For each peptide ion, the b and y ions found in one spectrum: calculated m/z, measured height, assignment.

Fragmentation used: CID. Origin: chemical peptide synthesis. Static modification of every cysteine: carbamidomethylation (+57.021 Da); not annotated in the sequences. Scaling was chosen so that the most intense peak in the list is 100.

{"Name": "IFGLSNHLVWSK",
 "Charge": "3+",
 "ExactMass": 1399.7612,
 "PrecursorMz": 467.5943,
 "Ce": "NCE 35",
 "peak_mz": [147.1128, 234.1448, 260.1499, 261.1598, 318.1812, 385.2032, 385.2214, 420.2242, 431.2653, 442.2429, 485.7589, 491.2794, 518.2973, 519.2925, 542.3009, 570.8116, 584.3191, 627.8351, 632.3402, 632.3766, 644.3458, 769.3992, 769.4355, 882.4832, 883.4785, 970.5105, 981.5516],
 "rel_int": [1, 2, 1, 11, 1, 1, 1, 2, 14, 3, 6, 1, 1, 2, 3, 100, 1, 1, 1, 1, 45, 1, 1, 1, 1, 1, 1],
 "assignment": ["y1", "y2", "y4++", "b2", "b3", "b7++", "y6++", "y3", "b4", "y7++", "y8++", "b9++", "b5", "y4", "y9++", "y10++", "b10++", "b11++", "b6", "y5", "y11++", "b7", "y6", "b8", "y7", "y8", "b9"]}

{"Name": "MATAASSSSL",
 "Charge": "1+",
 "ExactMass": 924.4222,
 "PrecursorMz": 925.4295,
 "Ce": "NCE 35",
 "peak_mz": [304.1326, 306.1660, 375.1697, 393.1980, 446.2068, 480.2300, 533.2388, 551.2672, 620.2708, 622.3043, 707.3029, 723.3519, 794.3349, 794.3890],
 "rel_int": [1, 2, 10, 3, 27, 22, 38, 100, 39, 53, 43, 72, 57, 57],
 "assignment": ["b3", "y3", "b4", "y4", "b5", "y5", "b6", "y6", "b7", "y7", "b8", "y8", "b9", "y9"]}

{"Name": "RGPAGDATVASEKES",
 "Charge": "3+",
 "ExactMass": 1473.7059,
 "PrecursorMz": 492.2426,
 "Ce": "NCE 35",
 "peak_mz": [156.0949, 182.0974, 214.1299, 235.0925, 277.6377, 290.1347, 311.1826, 313.1562, 325.6532, 363.6801, 375.1874, 382.2197, 413.2143, 439.2412, 448.7329, 461.2298, 492.2300, 492.2489, 518.7433, 554.2681, 556.7702, 579.2620, 620.8177, 625.3052, 650.2991, 685.3389, 726.3529, 749.3676, 825.4213, 850.4153, 896.4584, 983.4905, 1112.5331],
 "rel_int": [1, 1, 1, 5, 1, 1, 1, 1, 5, 11, 8, 2, 27, 10, 35, 2, 1, 1, 1, 1, 5, 24, 19, 4, 35, 100, 9, 3, 5, 1, 1, 1, 1],
 "assignment": ["b3++", "y3++", "b2", "y2", "b6++", "y5++", "b3", "b7++", "y6++", "b8++", "y7++", "b4", "b9++", "b5", "b10++", "y9++", "y4", "b11++", "y10++", "b6", "b12++", "y5", "b13++", "b7", "y6", "b14++", "b8", "y7", "b9", "y8", "b10", "b11", "b12"]}

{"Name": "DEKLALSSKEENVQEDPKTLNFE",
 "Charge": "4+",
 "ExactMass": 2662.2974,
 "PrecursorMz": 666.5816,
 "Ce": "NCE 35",
 "peak_mz": [245.0768, 279.1501, 295.1288, 324.8502, 335.6921, 373.1718, 376.2029, 379.2082, 409.1718, 424.7292, 448.8929, 481.9157, 482.2427, 486.2558, 486.7717, 522.2559, 524.6019, 546.7640, 551.2930, 557.2930, 567.6161, 605.9584, 607.2951, 610.7933, 615.8143, 623.3035, 636.3058, 638.3093, 660.3275, 670.3770, 672.8357, 681.0076, 714.6902, 717.3490, 722.3699, 726.6902, 751.3985, 752.3849, 757.4091, 764.3849, 786.3992, 839.4220, 844.4411, 846.3916, 848.4512, 850.9205, 908.4340, 910.4391, 956.9604, 963.4782, 972.5360, 997.4711, 1021.0078, 1071.5317, 1089.5317, 1092.5208, 1101.5786, 1128.0737, 1185.0952, 1220.5793, 1230.6212, 1319.6478, 1344.6642, 1443.7325, 1815.8607],
 "rel_int": [3, 1, 10, 1, 1, 2, 1, 1, 2, 5, 1, 5, 5, 2, 2, 2, 4, 1, 3, 4, 6, 7, 3, 2, 8, 6, 4, 7, 1, 2, 8, 2, 4, 1, 22, 1, 3, 24, 4, 3, 19, 100, 4, 2, 9, 8, 24, 2, 2, 3, 1, 1, 1, 1, 2, 2, 1, 1, 4, 1, 1, 1, 1, 1, 1],
 "assignment": ["b2", "b5++", "y2", "b9+++", "b6++", "b3", "y6++", "b7++", "y3", "y7++", "b12+++", "b13+++", "y8++", "b4", "b9++", "y4", "b14+++", "y9++", "b10++", "b5", "b15+++", "b16+++", "y15+++", "y10++", "b11++", "y5", "y16+++", "b17+++", "y11++", "b6", "b12++", "b18+++", "b19+++", "y12++", "b13++", "y19+++", "y6", "b20+++", "b7", "y20+++", "b14++", "b22+++", "b8", "y14++", "y7", "b15++", "b16++", "y15++", "b17++", "y8", "b9", "y17++", "b18++", "b19++", "y19++", "y9", "b10", "b20++", "b21++", "y10", "b11", "y11", "b12", "b13", "b16"]}

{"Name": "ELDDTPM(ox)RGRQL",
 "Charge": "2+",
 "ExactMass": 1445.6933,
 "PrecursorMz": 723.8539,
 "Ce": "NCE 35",
 "peak_mz": [243.1339, 260.1605, 358.1609, 388.7134, 416.2616, 437.2398, 473.1878, 473.2831, 487.7160, 487.7636, 516.2267, 545.2771, 574.2355, 594.2773, 602.7906, 629.3842, 658.3066, 659.3326, 671.2883, 776.4196, 818.3237, 873.4724, 974.4247, 974.5200, 1031.4463, 1089.5470, 1187.5474, 1204.5739, 1315.6060, 1317.6580],
 "rel_int": [1, 1, 1, 1, 1, 3, 6, 6, 100, 100, 1, 35, 1, 10, 6, 1, 9, 21, 2, 1, 1, 1, 2, 2, 1, 1, 1, 1, 1, 1],
 "assignment": ["b2", "y2", "b3", "y6++", "y3", "y7++", "b4", "y4", "b8++", "y8++", "b9++", "y9++", "b5", "b10++", "y10++", "y5", "b11++", "y11++", "b6", "y6", "b7", "y7", "b8", "y8", "b9", "y9", "b10", "y10", "b11", "y11"]}

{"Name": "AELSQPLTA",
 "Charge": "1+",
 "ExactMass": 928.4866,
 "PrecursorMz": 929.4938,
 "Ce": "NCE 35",
 "peak_mz": [304.1867, 314.1711, 401.2031, 401.2395, 529.2617, 529.2980, 616.3301, 626.3144, 729.4141, 739.3985, 840.4462, 858.4567],
 "rel_int": [1, 6, 100, 100, 47, 47, 7, 4, 19, 42, 100, 3],
 "assignment": ["y3", "b3", "b4", "y4", "b5", "y5", "y6", "b6", "y7", "b7", "b8", "y8"]}

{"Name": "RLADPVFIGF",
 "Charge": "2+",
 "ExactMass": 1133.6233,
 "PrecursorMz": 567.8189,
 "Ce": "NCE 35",
 "peak_mz": [166.0863, 223.1077, 277.1583, 326.6925, 336.1918, 341.2296, 400.2267, 456.2565, 456.7687, 483.2602, 485.2794, 553.3093, 652.3777, 679.3813, 794.4083, 799.4461, 912.5302, 969.5516, 978.5295],
 "rel_int": [5, 20, 1, 1, 15, 2, 13, 5, 64, 14, 100, 3, 21, 5, 2, 42, 40, 20, 1],
 "assignment": ["y1", "y2", "b5++", "b6++", "y3", "b3", "b7++", "b4", "b8++", "y4", "b9++", "b5", "b6", "y6", "y7", "b7", "b8", "b9", "y9"]}

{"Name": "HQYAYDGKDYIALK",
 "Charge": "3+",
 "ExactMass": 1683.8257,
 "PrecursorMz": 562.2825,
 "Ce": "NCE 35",
 "peak_mz": [166.1206, 215.0977, 260.1969, 266.1248, 304.1943, 331.2340, 332.1479, 418.1721, 425.7553, 429.1881, 444.3181, 454.2660, 482.2196, 500.2252, 511.7795, 539.7331, 593.3112, 607.3813, 621.2647, 628.8297, 663.2885, 677.8068, 710.3614, 713.3253, 722.4083, 769.8674, 774.3907, 778.3155, 835.3369, 850.5033, 907.5247, 963.4319, 1022.5517, 1078.4589, 1185.6150, 1241.5222, 1256.6521, 1354.6062, 1419.7155, 1425.6433],
 "rel_int": [1, 1, 8, 16, 2, 9, 3, 2, 9, 9, 7, 100, 4, 31, 15, 37, 11, 27, 12, 8, 31, 12, 89, 13, 62, 24, 59, 85, 9, 2, 8, 3, 6, 1, 1, 1, 1, 1, 1, 1],
 "assignment": ["y3++", "b3++", "y2", "b2", "y5++", "y3", "b5++", "b7++", "y7++", "b3", "y4", "y8++", "b8++", "b4", "y9++", "b9++", "y10++", "y5", "b10++", "y11++", "b5", "b11++", "y12++", "b12++", "y6", "b13++", "y13++", "b6", "b7", "y7", "y8", "b8", "y9", "b9", "y10", "b10", "y11", "b11", "y12", "b12"]}